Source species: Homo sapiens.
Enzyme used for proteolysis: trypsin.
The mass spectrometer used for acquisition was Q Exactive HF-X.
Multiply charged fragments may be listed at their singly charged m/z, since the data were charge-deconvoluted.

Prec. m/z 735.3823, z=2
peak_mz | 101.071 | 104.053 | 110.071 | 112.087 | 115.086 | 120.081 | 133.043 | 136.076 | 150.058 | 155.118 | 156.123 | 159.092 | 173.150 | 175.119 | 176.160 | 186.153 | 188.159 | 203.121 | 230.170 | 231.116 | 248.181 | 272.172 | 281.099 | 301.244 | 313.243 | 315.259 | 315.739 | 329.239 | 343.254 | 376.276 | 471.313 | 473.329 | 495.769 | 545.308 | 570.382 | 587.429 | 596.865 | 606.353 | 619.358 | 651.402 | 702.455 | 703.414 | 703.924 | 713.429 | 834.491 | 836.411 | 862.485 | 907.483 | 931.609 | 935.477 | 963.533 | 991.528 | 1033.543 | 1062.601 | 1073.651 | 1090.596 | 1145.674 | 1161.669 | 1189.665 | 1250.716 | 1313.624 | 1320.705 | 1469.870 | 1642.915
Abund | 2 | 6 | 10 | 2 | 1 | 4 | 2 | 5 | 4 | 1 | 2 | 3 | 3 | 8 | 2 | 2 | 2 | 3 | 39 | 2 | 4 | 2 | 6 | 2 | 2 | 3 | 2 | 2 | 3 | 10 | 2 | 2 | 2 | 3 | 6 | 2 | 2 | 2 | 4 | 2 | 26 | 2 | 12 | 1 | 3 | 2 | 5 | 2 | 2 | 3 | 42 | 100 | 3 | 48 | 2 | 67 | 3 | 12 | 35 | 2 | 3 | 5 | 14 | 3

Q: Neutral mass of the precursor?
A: 1468.750 Da, the result of (m/z minus 1.00728) times 2.

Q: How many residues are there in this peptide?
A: Number of residues: 8.

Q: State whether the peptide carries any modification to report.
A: Yes, the peptide is modified: a TMT 6/10/11-plex tag on the N-terminus, a TMT 6/10/11-plex tag on K1 and carbamidomethylation on C3.

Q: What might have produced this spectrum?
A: [TMT6plex]-K[TMT6plex]DC[Carbamidomethyl]EVVMM, 99%

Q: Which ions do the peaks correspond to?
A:
immonium M 104.053
immonium C(cam) 133.043
y1 150.058
VM-CO internal 203.121
tag ion 230.170
VM internal 231.116
y2 281.099
b1 587.429
b2 702.455
a3 834.491
b3 862.485
a4 963.533
b4 991.528
a5 1062.601
b5 1090.596
a6 1161.669
b6 1189.665
b7 1320.705

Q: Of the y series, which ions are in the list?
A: y1 and y2.